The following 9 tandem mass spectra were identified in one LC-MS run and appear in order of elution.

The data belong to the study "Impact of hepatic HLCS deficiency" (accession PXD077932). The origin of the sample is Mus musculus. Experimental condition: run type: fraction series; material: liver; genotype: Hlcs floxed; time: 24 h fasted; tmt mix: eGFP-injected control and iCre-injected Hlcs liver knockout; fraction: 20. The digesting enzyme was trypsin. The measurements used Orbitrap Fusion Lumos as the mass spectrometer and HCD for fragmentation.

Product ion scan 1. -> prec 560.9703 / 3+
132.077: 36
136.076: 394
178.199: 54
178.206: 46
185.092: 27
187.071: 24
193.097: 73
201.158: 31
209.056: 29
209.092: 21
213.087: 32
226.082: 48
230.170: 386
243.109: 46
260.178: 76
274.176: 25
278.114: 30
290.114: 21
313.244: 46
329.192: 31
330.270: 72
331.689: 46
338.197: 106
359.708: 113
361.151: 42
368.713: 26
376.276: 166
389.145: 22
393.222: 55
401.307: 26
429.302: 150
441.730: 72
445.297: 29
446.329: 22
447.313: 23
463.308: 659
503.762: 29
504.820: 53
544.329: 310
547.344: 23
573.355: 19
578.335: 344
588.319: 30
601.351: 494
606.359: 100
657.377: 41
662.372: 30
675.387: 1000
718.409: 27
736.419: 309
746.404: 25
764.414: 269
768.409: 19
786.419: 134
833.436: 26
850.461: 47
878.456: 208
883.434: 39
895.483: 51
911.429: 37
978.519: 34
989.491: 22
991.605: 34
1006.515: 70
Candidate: K(tmt)ADGYNQPDSK(tmt)
Confidence in the match: high, 95%
Close rivals: (tmt)-KADGYNQPDSK(tmt) (very low, 5%)
Localization is not certain.
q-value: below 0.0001; Precursor neutral mass: 1679.889 Da
Assignments under the best match: imm(Y) (136.076) | internal-PD-CO (185.092) | internal-AD (187.071) | internal-PD (213.087) | intact tag (230.170) | internal-NQ (243.109) | internal-YN (278.114) | y(4)-H2O²⁺ (329.192) | a(1) (330.270) | y(4)²⁺ (338.197) | y(1) (376.276) | y(5)-H2O²⁺ (393.222) | a(2) (401.307) | b(2) (429.302) | y(2)-H2O (445.297) | y(2) (463.308) | b(7)²⁺ (503.762) | b(3) (544.329) | a(4) (573.355) | y(3) (578.335) | b(4) (601.351) | y(4)-H2O (657.377) | y(4) (675.387) | a(5) (736.419) | b(5)-H2O (746.404) | b(5) (764.414) | y(5)-NH3 (786.419) | a(6) (850.461) | b(6) (878.456) | a(7) (978.519) | b(7)-NH3 (989.491) | b(7) (1006.515)

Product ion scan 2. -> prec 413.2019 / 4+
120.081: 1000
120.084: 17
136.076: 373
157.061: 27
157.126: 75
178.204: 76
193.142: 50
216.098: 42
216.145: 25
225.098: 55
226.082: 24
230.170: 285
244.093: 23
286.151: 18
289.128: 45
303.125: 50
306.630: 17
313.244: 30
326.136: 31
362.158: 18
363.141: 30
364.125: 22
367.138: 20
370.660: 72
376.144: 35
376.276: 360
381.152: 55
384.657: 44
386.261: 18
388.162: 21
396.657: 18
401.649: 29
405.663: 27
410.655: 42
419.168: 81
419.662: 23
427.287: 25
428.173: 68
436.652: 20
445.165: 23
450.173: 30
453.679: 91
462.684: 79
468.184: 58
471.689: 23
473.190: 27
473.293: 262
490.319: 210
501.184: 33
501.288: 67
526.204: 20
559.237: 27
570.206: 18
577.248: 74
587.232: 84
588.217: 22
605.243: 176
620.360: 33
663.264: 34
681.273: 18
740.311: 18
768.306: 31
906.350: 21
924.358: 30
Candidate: NEHSHYSSAFNK(tmt)
Confidence in the match: very high, 99%
Close rivals: n/a
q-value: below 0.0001; Precursor neutral mass: 1648.778 Da
Assignments: imm(F) (120.081) | imm(Y) (136.076) | a(2) (216.098) | internal-HS (225.098) | b(2)-H2O (226.082) | intact tag (230.170) | b(2) (244.093) | b(5)²⁺ (303.125) | internal-HSH (362.158) | b(3)-H2O (363.141) | b(3)-NH3 (364.125) | b(6)-NH3²⁺ (376.144) | y(1) (376.276) | b(3) (381.152) | b(6)²⁺ (384.657) | internal-SHY (388.162) | b(7)-H2O²⁺ (419.168) | b(7)-NH3²⁺ (419.662) | b(7)²⁺ (428.173) | b(4)-H2O (450.173) | b(8)-H2O²⁺ (462.684) | b(4) (468.184) | b(8)²⁺ (471.689) | y(2)-NH3 (473.293) | y(2) (490.319) | a(5) (577.248) | b(5)-H2O (587.232) | b(5)-NH3 (588.217) | b(5) (605.243) | y(3)-NH3 (620.360) | a(6) (740.311) | b(6) (768.306) | b(8)-H2O (924.358)

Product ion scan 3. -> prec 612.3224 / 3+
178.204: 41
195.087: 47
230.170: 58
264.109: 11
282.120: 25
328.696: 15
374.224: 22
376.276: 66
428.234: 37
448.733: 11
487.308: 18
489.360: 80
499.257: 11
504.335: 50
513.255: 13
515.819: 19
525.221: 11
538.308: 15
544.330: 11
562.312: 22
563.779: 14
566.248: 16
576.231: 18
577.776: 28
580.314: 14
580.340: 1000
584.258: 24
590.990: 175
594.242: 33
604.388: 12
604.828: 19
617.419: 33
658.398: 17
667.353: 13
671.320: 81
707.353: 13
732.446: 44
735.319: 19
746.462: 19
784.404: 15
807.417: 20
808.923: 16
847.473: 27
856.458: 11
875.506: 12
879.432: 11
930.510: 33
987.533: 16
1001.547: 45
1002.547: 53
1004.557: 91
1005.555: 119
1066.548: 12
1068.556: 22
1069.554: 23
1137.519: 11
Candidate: RRIEEM(ox)EEELQK(tmt)
Confidence in the match: high, 90%
Close rivals: n/a
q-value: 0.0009; Precursor neutral mass: 1833.945 Da
Assignments: intact tag (230.170) | y(1) (376.276) | y(2)-NH3 (487.308) | y(2) (504.335) | b(4)-NH3 (538.308) | precursor-CH4SO³⁺ (590.990) | y(3) (617.419) | b(5)-NH3 (667.353) | y(4) (746.462) | y(5) (875.506) | y(6) (1004.557)

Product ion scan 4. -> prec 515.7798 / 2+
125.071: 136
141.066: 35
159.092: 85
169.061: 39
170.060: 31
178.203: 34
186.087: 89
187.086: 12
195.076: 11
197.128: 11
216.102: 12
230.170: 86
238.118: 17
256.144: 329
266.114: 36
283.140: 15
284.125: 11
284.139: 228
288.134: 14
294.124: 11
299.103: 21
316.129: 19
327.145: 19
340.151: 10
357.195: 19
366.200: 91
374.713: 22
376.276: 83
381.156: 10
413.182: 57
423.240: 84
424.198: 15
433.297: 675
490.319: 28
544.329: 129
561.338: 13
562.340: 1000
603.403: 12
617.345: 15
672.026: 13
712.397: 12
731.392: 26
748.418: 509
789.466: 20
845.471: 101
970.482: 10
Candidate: ANPWEGK(tmt)
Confidence in the match: very high, 98%
Close rivals: n/a
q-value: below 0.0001; Precursor neutral mass: 1029.545 Da
Assignments: imm(W) (159.092) | b(2)-NH3 (169.061) | b(2) (186.087) | intact tag (230.170) | internal-PW-CO (256.144) | b(3)-NH3 (266.114) | b(3) (283.140) | internal-PW (284.139) | internal-WE-CO (288.134) | internal-WE (316.129) | y(4)-NH3²⁺ (366.200) | y(4)²⁺ (374.713) | y(1) (376.276) | internal-PWE (413.182) | y(5)²⁺ (423.240) | y(2) (433.297) | y(3)-H2O (544.329) | y(3) (562.340) | y(4)-NH3 (731.392) | y(4) (748.418) | y(5) (845.471)

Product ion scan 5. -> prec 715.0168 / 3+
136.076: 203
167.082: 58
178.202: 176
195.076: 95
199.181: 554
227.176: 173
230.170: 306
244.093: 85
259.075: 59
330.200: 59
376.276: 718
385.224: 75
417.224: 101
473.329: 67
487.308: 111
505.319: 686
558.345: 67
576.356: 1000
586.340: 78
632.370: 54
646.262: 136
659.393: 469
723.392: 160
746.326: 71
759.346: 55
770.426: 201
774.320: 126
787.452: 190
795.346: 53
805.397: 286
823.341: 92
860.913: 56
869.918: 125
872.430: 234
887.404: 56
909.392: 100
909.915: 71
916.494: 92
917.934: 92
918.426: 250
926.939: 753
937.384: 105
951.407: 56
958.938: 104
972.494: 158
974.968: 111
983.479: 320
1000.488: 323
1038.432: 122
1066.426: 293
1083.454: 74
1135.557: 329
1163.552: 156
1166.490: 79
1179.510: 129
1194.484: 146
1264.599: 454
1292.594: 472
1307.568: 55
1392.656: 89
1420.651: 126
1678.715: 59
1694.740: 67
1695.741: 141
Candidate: ILNEMRDQYEQM(ox)AEK(tmt)
Confidence in the match: very high, 99%
Close rivals: n/a
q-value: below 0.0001; Precursor neutral mass: 2142.029 Da
Assignments: imm(Y) (136.076) | a(2) (199.181) | b(2) (227.176) | intact tag (230.170) | internal-NE (244.093) | y(1) (376.276) | y(5)-H2O²⁺ (417.224) | y(2)-H2O (487.308) | y(2) (505.319) | y(3)-H2O (558.345) | y(3) (576.356) | y(4)-CH4SO (659.393) | y(4) (723.392) | y(5)-CH4SO (787.452) | b(7) (872.430) | y(6)-CH4SO (916.494) | y(13)-CH4SO²⁺ (926.939) | y(13)²⁺ (958.938) | a(8) (972.494) | b(8) (1000.488) | a(9) (1135.557) | b(9) (1163.552) | a(10) (1264.599) | b(10) (1292.594) | a(11) (1392.656) | b(11) (1420.651)

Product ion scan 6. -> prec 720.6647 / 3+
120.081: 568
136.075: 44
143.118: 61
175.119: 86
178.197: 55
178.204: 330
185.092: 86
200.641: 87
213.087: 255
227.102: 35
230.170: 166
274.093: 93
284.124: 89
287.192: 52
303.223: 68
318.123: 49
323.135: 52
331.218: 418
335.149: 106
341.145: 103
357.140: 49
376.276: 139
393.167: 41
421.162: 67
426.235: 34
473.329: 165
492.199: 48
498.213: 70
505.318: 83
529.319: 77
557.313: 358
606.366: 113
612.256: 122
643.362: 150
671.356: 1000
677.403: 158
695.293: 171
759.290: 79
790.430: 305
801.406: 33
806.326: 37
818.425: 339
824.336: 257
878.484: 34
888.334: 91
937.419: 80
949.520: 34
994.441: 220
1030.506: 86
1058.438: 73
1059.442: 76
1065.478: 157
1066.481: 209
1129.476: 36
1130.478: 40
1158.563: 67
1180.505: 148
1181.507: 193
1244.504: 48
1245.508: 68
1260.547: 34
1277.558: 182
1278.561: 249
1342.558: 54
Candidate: (tmt)-TPENFPDAGLEM(ox)NYC(cam)R isolated at M+1
Confidence in the match: very high, 99%
Close rivals: n/a
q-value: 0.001; Precursor neutral mass: 2158.972 Da (M+1 peak)
Assignments: imm(F) (120.081) | imm(Y) (136.075) | y(1) (175.119) | internal-PD-CO (185.092) | internal-PD (213.087) | internal-PE (227.102) | intact tag (230.170) | internal-PDA (284.124) | a(1) (303.223) | y(2)-NH3 (318.123) | internal-PEN-H2O (323.135) | b(1) (331.218) | y(2) (335.149) | internal-PEN (341.145) | y(3) (498.213) | a(3) (529.319) | b(3) (557.313) | y(4) (612.256) | a(4) (643.362) | b(4) (671.356) | y(5)-CH4SO (695.293) | y(5) (759.290) | a(5) (790.430) | b(5) (818.425) | y(6)-CH4SO (824.336) | y(6) (888.334) | y(7)-CH4SO (937.419) | y(8)-CH4SO (994.441) | b(7) (1030.506) | y(8) (1058.438) | y(8) 13C (1059.442) | y(9)-CH4SO (1065.478) | y(9)-CH4SO 13C (1066.481) | y(9) (1129.476) | y(9) 13C (1130.478) | b(9) (1158.563) | y(10)-CH4SO (1180.505) | y(10)-CH4SO 13C (1181.507) | y(10) (1244.504) | y(10) 13C (1245.508) | y(11)-CH4SO (1277.558) | y(11)-CH4SO 13C (1278.561)

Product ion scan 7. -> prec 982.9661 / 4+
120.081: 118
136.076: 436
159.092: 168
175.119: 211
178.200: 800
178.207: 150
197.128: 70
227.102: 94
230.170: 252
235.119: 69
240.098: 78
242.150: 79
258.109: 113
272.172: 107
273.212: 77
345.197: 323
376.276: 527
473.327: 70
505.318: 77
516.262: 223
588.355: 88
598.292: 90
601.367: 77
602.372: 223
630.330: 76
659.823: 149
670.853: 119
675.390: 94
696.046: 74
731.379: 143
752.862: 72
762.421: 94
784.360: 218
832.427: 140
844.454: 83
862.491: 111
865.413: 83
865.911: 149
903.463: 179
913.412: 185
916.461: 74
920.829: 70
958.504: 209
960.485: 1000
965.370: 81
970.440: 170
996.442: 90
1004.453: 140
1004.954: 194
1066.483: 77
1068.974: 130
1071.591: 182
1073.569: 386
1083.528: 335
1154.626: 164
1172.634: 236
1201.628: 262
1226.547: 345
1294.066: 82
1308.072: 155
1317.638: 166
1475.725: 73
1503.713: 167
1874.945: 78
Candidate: (tmt)-N(deam)GNPNGEGLPHWPEYDEQEGYLQIGATTQQAQR isolated at M+1
Confidence in the match: high, 90%
Close rivals: n/a
Precursor neutral mass: 3927.835 Da (M+1 peak)
Assignments: imm(Y) (136.076) | imm(W) (159.092) | y(1) (175.119) | internal-PE (227.102) | intact tag (230.170) | internal-PH (235.119) | internal-EQ-H2O (240.098) | internal-LQ (242.150) | internal-EQ (258.109) | b(1) (345.197) | b(3) (516.262) | y(5) (630.330) | y(6) (731.379) | y(7) (832.427) | b(14)²⁺ (865.413) | b(14)²⁺ 13C (865.911) | y(8) (903.463) | y(9) (960.485) | b(8) (970.440) | b(16)²⁺ (1004.453) | b(16)²⁺ 13C (1004.954) | b(17)²⁺ (1068.974) | y(10) (1073.569) | b(9) (1083.528) | y(11) (1201.628) | b(11) (1317.638) | a(12) (1475.725) | b(12) (1503.713)

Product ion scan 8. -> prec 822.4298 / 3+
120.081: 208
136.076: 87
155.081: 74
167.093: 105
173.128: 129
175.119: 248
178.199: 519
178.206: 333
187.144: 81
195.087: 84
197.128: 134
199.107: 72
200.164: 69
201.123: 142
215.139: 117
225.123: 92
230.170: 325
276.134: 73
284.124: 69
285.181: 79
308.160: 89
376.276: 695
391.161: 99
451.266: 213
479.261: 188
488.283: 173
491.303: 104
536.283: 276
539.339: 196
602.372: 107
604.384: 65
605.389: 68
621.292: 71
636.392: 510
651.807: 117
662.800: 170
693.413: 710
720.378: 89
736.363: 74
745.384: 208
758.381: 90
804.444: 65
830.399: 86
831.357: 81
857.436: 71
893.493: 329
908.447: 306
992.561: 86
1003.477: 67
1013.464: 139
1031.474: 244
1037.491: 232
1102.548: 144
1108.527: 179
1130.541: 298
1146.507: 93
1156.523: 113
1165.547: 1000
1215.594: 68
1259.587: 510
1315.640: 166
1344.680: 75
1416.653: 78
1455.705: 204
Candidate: LSVSGRDDNSVELTVAEGPYK(tmt)
Confidence in the match: very high, 99%
Close rivals: n/a
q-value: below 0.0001; Precursor neutral mass: 2464.268 Da
Assignments: imm(Y) (136.076) | a(2) (173.128) | b(2) (201.123) | intact tag (230.170) | internal-EGP (284.124) | y(1) (376.276) | y(2) (539.339) | b(12)-H2O²⁺ (621.292) | y(3) (636.392) | y(4) (693.413) | y(5)-H2O (804.444) | b(8) (830.399) | y(6) (893.493) | y(7) (992.561) | a(10) (1003.477) | b(10)-H2O (1013.464) | b(10) (1031.474) | a(11) (1102.548) | b(11) (1130.541) | b(12) (1259.587) | b(14)-H2O (1455.705)

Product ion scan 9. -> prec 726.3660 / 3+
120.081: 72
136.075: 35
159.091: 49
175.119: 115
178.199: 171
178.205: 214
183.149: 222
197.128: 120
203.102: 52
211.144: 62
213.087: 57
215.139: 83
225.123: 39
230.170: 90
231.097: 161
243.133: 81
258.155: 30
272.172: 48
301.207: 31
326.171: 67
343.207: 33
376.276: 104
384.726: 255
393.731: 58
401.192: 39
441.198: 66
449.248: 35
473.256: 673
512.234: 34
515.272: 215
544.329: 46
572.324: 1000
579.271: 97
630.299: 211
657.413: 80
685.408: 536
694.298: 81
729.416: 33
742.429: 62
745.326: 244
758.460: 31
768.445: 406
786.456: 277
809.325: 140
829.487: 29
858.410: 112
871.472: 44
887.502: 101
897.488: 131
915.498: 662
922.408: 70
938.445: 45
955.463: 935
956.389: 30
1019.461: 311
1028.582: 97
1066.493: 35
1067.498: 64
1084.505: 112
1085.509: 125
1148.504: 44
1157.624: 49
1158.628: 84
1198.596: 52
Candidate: (tmt)-AGDVITELEPIDDAWM(ox)R isolated at M+1
Confidence in the match: very high, 98%
Close rivals: n/a
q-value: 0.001; Precursor neutral mass: 2176.076 Da (M+1 peak)
Assignments: imm(W) (159.091) | y(1) (175.119) | internal-PI-CO (183.149) | internal-IT-H2O (197.128) | internal-TE-CO (203.102) | internal-PI (211.144) | internal-TE-H2O (213.087) | internal-IT (215.139) | internal-EL-H2O (225.123) | intact tag (230.170) | internal-TE (231.097) | internal-EL (243.133) | y(2)-CH4SO (258.155) | b(1) (301.207) | internal-PID (326.171) | internal-PIDD (441.198) | b(3) (473.256) | internal-PIDDA (512.234) | y(4)-CH4SO (515.272) | a(4) (544.329) | b(4) (572.324) | y(4) (579.271) | y(5)-CH4SO (630.299) | a(5) (657.413) | b(5) (685.408) | y(5) (694.298) | y(6)-CH4SO (745.326) | a(6) (758.460) | b(6)-H2O (768.445) | b(6) (786.456) | y(6) (809.325) | y(7)-CH4SO (858.410) | a(7) (887.502) | b(7)-H2O (897.488) | b(7) (915.498) | y(7) (922.408) | y(16)²⁺ (938.445) | y(8)-CH4SO (955.463) | y(8) (1019.461) | b(8) (1028.582) | y(9)-CH4SO (1084.505) | y(9)-CH4SO 13C (1085.509) | y(9) (1148.504) | b(9) (1157.624) | b(9) 13C (1158.628)